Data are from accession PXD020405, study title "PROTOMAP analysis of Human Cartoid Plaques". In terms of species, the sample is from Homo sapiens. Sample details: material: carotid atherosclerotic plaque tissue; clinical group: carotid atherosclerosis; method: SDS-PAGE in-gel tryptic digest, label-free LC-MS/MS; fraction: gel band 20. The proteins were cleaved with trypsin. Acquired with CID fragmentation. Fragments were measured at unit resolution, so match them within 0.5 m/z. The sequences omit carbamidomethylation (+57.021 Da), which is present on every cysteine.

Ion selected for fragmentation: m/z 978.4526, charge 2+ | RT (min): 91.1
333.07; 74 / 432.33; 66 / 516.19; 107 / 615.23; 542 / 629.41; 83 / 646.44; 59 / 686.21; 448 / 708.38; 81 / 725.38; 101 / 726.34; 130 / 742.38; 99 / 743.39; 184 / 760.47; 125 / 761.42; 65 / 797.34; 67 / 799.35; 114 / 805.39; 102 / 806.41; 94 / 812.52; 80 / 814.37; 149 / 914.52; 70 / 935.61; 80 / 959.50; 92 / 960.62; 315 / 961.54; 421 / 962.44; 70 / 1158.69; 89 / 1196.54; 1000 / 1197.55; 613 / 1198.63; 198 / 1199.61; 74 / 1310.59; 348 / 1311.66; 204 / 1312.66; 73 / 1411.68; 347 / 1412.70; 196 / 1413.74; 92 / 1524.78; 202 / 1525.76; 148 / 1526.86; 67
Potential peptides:
1. FNAVLTNPQGDYDTS[Formyl]TGK - speculative, 20%
2. FNAVLTNPQGDYDT[Formyl]STGK - speculative, 10%
3. FNAVLTNPQGDYDTST[Formyl]GK - speculative, 5%
Positional isomers that this scan does not fully resolve.
Precursor neutral mass: 1954.891 Da
What each peak is (first sequence):
799.35,y7
914.52,y8
1196.54,y11
1310.59,y12
1411.68,y13
1524.78,y14
812.52,y15^2
333.07,b3
432.33,b4
646.44,b6
760.47,b7
629.41,b6-NH3
742.38,b7-H2O
743.39,b7-NH3
761.42,b7 isotope
1197.55,y11 isotope
1311.66,y12 isotope
1412.70,y13 isotope
1525.76,y14 isotope